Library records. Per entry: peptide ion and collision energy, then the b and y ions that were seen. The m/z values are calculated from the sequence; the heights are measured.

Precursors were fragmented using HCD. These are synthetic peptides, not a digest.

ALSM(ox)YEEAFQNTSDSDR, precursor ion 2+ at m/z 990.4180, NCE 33
(1069.454,100) = y9,
(1140.492,97) = y10,
(1269.534,83) = y11,
(1398.577,68) = y12,
(377.178,59) = y3,
(922.386,59) = y8,
(794.328,58) = y7,
(1561.640,55) = y13,
(175.119,44) = y1,
(579.237,24) = y5,
(680.285,20) = y6,
(272.160,18) = b3,
(185.128,16) = b2,
(492.205,13) = y4,
(419.196,9) = b4,
(290.146,6) = y2,
(582.259,5) = b5

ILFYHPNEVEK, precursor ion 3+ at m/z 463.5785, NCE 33
(715.362,100) = y6,
(147.113,32) = y1,
(426.714,26) = y7^2,
(852.421,15) = y7,
(227.175,11) = b2,
(581.780,11) = y9^2,
(618.309,10) = y5,
(1015.484,9) = y8,
(276.155,9) = y2,
(375.224,7) = y3,
(638.322,7) = y10^2,
(508.246,6) = y8^2,
(504.266,4) = y4,
(358.185,4) = y6^2,
(1162.553,1) = y9,
(374.244,1) = b3

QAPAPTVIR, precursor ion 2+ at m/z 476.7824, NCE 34
(753.462,100) = y7,
(175.119,69) = y1,
(585.372,66) = y5,
(293.190,24) = y5^2,
(656.409,18) = y6,
(488.319,10) = y4,
(200.103,9) = b2,
(387.271,5) = y3,
(288.203,4) = y2,
(297.156,3) = b3,
(377.235,3) = y7^2,
(824.499,2) = y8

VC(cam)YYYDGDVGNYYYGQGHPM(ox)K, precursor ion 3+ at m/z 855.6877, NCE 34
(391.201,100) = y3,
(147.113,81) = y1,
(933.425,63) = y8,
(770.361,54) = y7,
(1096.488,48) = y9,
(1430.616,45) = y12,
(749.296,39) = b5,
(585.281,20) = y5,
(1259.551,18) = y10

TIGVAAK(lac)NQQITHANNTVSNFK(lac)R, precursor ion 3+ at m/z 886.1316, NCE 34
(272.160,100) = b3,
(1222.617,82) = y10,
(215.139,56) = b2,
(1460.724,55) = y12,
(1151.580,45) = y9,
(175.119,41) = y1,
(1143.583,40) = y19^2,
(723.378,36) = y5,
(1359.676,36) = y11,
(1108.064,29) = y18^2,
(1573.808,25) = y13,
(1221.628,22) = y21^2,
(1072.546,20) = y17^2,
(923.495,19) = y7,
(1037.537,19) = y8,
(972.488,18) = y16^2,
(822.447,15) = y6,
(371.229,15) = b4,
(636.346,11) = y4,
(1701.867,9) = y14,
(522.303,9) = y3,
(730.866,9) = y12^2,
(375.235,8) = y2,
(851.437,7) = y14^2,
(915.466,6) = y15^2,
(680.342,5) = y11^2,
(357.213,4) = b7^2

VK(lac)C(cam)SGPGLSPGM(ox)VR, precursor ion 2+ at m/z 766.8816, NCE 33
(300.192,100) = b2,
(662.329,67) = y6,
(1073.541,63) = y11,
(929.487,63) = y9,
(575.297,62) = y5,
(986.509,45) = y10,
(175.119,13) = y1,
(832.435,11) = y8,
(775.413,9) = y7,
(465.247,6) = y9^2,
(274.187,5) = y2,
(1112.541,3) = b11,
(478.244,3) = y4,
(604.276,2) = b5,
(493.758,2) = y10^2,
(679.826,1) = b13^2,
(421.223,1) = y3,
(537.274,1) = y11^2

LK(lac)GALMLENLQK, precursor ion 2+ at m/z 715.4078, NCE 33
(1116.608,100) = y10,
(314.207,44) = b2,
(875.466,39) = y7,
(371.229,34) = b3,
(744.425,28) = y6,
(988.550,27) = y8,
(502.298,25) = y4,
(442.266,23) = b4,
(631.341,22) = y5,
(275.171,16) = y2,
(1059.587,12) = y9,
(147.113,11) = y1,
(388.255,10) = y3,
(686.391,6) = b6,
(1316.724,5) = y11,
(555.350,4) = b5,
(658.866,4) = y11^2,
(1042.560,3) = b9,
(799.475,2) = b7

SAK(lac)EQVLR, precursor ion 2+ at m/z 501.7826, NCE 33
(644.373,100) = y5,
(844.489,63) = y6,
(515.330,48) = y4,
(175.119,36) = y1,
(359.193,25) = b3,
(288.203,22) = y2,
(422.748,20) = y6^2,
(159.076,17) = b2,
(387.271,15) = y3,
(458.267,15) = y7^2,
(915.526,3) = y7,
(358.185,1) = b6^2

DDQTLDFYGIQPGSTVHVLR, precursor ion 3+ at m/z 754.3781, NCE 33
(965.553,100) = y9,
(175.119,50) = y1,
(1093.611,21) = y10,
(231.061,16) = b2,
(359.120,13) = b3,
(483.280,12) = y9^2,
(524.330,11) = y4,
(288.203,9) = y2,
(868.500,9) = y8,
(460.167,8) = b4,
(387.271,4) = y3,
(724.446,4) = y6,
(623.399,4) = y5,
(1263.717,4) = y12,
(1206.695,3) = y11

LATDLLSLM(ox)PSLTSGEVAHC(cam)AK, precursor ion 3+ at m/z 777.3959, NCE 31
(814.388,100) = y7,
(1109.048,35) = y21^2,
(401.203,27) = b4,
(1073.530,26) = y20^2,
(147.113,21) = y1,
(185.128,17) = b2,
(586.277,7) = y5,
(479.724,6) = y9^2,
(714.403,2) = b7,
(1057.019,2) = b20^2,
(378.181,2) = y3,
(871.409,2) = y8,
(685.345,1) = y6,
(1172.573,1) = y11